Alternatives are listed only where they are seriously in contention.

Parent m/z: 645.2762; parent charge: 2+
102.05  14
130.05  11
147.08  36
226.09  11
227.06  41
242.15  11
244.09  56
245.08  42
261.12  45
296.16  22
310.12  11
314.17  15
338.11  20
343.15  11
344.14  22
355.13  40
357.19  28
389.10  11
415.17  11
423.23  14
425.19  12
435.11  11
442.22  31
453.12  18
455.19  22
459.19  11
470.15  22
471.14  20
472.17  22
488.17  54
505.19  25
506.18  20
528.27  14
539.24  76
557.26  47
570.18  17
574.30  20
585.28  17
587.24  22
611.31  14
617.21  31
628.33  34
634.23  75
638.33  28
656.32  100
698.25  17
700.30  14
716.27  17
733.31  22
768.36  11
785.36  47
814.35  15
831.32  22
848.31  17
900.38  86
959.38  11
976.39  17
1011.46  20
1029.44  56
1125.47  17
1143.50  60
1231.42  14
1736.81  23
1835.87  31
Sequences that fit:
- EALQDVEDENQ	very strong, 98%
Chemical formula: C51H80N14O25
Calculated monoisotopic mass: 1288.5419 Da
Precursor mass error: -3.1 ppm
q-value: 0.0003
Interpreted peaks:
102.05  14 <n/a>
130.05  11 <y_1-NH3>
147.08  36 <y_1>
226.09  11 <n/a>
227.06  41 <internal ED-H2O>
242.15  11 <n/a>
244.09  56 <y_2-NH3>
245.08  42 <internal ED>
261.12  45 <y_2>
296.16  22 <b_3-H2O>
310.12  11 <n/a>
314.17  15 <b_3>
338.11  20 <n/a>
343.15  11 <n/a>
344.14  22 <n/a>
355.13  40 <n/a>
357.19  28 <n/a>
389.10  11 <n/a>
415.17  11 <n/a>
423.23  14 <n/a>
425.19  12 <n/a>
435.11  11 <n/a>
442.22  31 <b_4>
453.12  18 <n/a>
455.19  22 <n/a>
459.19  11 <n/a>
470.15  22 <n/a>
471.14  20 <n/a>
472.17  22 <n/a>
488.17  54 <y_4-NH3>
505.19  25 <y_4>
506.18  20 <n/a>
528.27  14 <n/a>
539.24  76 <b_5-H2O>
557.26  47 <b_5>
570.18  17 <n/a>
574.30  20 <n/a>
585.28  17 <n/a>
587.24  22 <n/a>
611.31  14 <n/a>
617.21  31 <y_5-NH3>
628.33  34 <a_6>
634.23  75 <y_5>
638.33  28 <n/a>
656.32  100 <b_6>
698.25  17 <n/a>
700.30  14 <n/a>
716.27  17 <y_6-NH3>
733.31  22 <y_6>
768.36  11 <n/a>
785.36  47 <b_7>
814.35  15 <n/a>
831.32  22 <n/a>
848.31  17 <y_7>
900.38  86 <n/a>
959.38  11 <y_8-NH3>
976.39  17 <y_8>
1011.46  20 <n/a>
1029.44  56 <b_9>
1125.47  17 <b_10-H2O>
1143.50  60 <b_10>
1231.42  14 <n/a>
1736.81  23 <n/a>
1835.87  31 <n/a>

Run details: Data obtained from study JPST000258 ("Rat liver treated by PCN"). Source species: Rattus rattus. Sample details: material: liver. Cleaved with trypsin. Data were collected on TripleTOF 5600.